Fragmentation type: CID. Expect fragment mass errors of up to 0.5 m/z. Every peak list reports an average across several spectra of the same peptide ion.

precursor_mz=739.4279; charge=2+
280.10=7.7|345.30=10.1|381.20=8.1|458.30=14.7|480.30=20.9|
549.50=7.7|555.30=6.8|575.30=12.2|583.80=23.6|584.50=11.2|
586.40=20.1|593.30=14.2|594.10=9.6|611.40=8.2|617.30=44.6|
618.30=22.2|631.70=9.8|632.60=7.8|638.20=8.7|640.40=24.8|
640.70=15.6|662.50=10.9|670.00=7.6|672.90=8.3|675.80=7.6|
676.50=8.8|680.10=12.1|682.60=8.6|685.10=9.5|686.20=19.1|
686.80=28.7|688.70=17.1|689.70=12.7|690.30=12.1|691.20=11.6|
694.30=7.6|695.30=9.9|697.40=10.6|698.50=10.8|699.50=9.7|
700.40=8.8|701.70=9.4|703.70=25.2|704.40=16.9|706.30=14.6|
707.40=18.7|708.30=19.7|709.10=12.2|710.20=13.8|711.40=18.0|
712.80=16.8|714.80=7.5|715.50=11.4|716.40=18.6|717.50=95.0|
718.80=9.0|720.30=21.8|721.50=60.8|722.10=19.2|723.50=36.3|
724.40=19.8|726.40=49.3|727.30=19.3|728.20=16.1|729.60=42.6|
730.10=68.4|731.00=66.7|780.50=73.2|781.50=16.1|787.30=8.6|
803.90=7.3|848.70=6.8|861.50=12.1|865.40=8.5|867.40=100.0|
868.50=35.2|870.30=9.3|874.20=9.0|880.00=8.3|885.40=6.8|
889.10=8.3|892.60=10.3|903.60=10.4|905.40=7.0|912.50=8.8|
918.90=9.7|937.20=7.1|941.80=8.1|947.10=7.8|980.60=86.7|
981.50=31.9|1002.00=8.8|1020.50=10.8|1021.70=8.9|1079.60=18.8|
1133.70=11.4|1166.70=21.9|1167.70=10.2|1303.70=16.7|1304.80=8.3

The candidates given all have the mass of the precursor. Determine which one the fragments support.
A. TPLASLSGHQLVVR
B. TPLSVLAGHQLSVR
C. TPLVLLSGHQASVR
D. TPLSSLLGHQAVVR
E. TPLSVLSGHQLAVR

Option E: TPLSVLSGHQLAVR.

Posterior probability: 99%
Peak identities: 345.30 y3 | 458.30 y4 | 586.40 y5 | 723.50 y6 | 780.50 y7 | 867.40 y8 | 980.60 y9 | 1079.60 y10 | 1166.70 y11 | 640.40 y12(2+) | 611.40 b6 | 698.50 b7 | 892.60 b9 | 1020.50 b10 | 1133.70 b11 | 1303.70 b13 | 381.20 b4-18 | 480.30 b5-18 | 593.30 b6-18 | 730.10 p-18(2+) | 724.40 y6 isotope | 781.50 y7 isotope | 868.50 y8 isotope | 981.50 y9 isotope | 1167.70 y11 isotope | 1304.80 b13 isotope